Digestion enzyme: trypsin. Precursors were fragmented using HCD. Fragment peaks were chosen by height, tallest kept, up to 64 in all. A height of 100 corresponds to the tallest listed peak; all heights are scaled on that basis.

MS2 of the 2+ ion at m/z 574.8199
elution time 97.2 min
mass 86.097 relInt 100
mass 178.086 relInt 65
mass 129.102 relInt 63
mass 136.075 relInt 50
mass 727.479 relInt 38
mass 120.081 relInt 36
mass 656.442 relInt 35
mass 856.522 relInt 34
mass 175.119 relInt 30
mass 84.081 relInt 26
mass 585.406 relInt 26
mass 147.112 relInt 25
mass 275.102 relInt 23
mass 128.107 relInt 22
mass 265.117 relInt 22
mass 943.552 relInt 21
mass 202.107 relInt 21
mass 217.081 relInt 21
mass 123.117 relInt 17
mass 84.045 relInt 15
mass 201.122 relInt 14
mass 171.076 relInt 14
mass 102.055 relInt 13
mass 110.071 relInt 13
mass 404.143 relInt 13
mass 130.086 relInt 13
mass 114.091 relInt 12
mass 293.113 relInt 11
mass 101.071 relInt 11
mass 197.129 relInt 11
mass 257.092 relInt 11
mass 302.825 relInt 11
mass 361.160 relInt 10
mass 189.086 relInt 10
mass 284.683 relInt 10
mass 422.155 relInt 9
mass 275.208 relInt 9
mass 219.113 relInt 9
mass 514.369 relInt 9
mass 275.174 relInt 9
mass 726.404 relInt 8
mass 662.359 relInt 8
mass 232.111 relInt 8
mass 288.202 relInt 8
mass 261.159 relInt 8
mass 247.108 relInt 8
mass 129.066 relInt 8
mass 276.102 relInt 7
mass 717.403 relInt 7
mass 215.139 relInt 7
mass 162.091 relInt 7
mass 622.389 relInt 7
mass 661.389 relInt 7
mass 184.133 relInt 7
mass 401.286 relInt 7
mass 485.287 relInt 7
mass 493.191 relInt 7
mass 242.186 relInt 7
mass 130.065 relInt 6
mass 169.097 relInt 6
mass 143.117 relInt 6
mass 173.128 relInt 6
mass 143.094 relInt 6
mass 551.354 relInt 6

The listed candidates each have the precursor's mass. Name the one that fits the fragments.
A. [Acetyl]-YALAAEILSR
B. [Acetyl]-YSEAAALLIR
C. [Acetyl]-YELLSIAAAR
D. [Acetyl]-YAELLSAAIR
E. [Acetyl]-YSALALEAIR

The answer is B. Count of matched b and y ions: 2 for A, 12 for B, 2 for C, 3 for D and 5 for E.

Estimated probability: 0.90
Matched peaks:
| m/z | ion |
|---|---|
| 84.045 | immonium E-H2O |
| 86.097 | immonium L/I |
| 102.055 | immonium E |
| 136.075 | immonium Y |
| 175.119 | y1 |
| 178.086 | a1 |
| 189.086 | internal SE-CO |
| 217.081 | internal SE |
| 265.117 | a2 |
| 275.102 | b2-H2O |
| 288.202 | y2 |
| 293.113 | b2 |
| 401.286 | y3 |
| 404.143 | b3-H2O |
| 422.155 | b3 |
| 493.191 | b4 |
| 514.369 | y4 |
| 585.406 | y5 |
| 656.442 | y6 |
| 727.479 | y7 |
| 856.522 | y8 |
| 943.552 | y9 |